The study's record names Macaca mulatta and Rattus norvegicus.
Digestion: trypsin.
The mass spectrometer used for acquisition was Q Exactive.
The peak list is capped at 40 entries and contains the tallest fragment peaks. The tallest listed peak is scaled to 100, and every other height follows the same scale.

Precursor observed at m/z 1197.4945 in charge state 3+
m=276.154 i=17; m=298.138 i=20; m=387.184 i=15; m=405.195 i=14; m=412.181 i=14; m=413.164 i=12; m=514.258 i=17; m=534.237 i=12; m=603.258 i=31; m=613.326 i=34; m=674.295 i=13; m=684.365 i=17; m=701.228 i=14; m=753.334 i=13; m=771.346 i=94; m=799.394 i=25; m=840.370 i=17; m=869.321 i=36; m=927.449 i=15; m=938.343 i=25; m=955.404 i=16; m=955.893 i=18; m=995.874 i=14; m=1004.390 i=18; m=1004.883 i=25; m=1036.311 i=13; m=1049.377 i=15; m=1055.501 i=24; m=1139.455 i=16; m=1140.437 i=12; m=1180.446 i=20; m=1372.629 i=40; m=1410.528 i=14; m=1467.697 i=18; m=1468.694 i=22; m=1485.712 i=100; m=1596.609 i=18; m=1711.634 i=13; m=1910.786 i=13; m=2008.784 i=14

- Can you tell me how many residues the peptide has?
  It contains 32 residues.

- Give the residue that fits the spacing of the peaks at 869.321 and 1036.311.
  Difference 166.990, in line with serine (S) with phosphorylation (residue mass 166.998).

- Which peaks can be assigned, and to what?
  276.154: y2, 298.138: int PAE, 387.184: y3-H2O, 405.195: y3, 412.181: int PAEN, 514.258: b5, 534.237: y4, 603.258: y5-H3PO4, 613.326: b6, 674.295: y6-H3PO4, 684.365: b7, 701.228: y5, 771.346: y7-H3PO4, 799.394: b8, 869.321: y7, 927.449: b9, 938.343: y8-H3PO4, 1004.390: y18-H3PO4^2, 1004.883: y18-H3PO4^2 isotope, 1036.311: y8, 1055.501: b10, 1180.446: y10-H3PO4, 1372.629: b13, 1410.528: y12-H3PO4, 1467.697: b14-H2O, 1468.694: b14-NH3, 1485.712: b14, 1596.609: y14-H3PO4

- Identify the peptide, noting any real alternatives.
  GKQAEVADQQTTDLPAENGETENQS[+79.9663]PAS[+79.9663]EEEK (confident)

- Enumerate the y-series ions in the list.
  y2, y3, y4, y5, y7 and y8.

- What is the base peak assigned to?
  The ion b14 accounts for m/z 1485.712: the first 14 residues (GKQAEVADQQTTDL), charge 1+.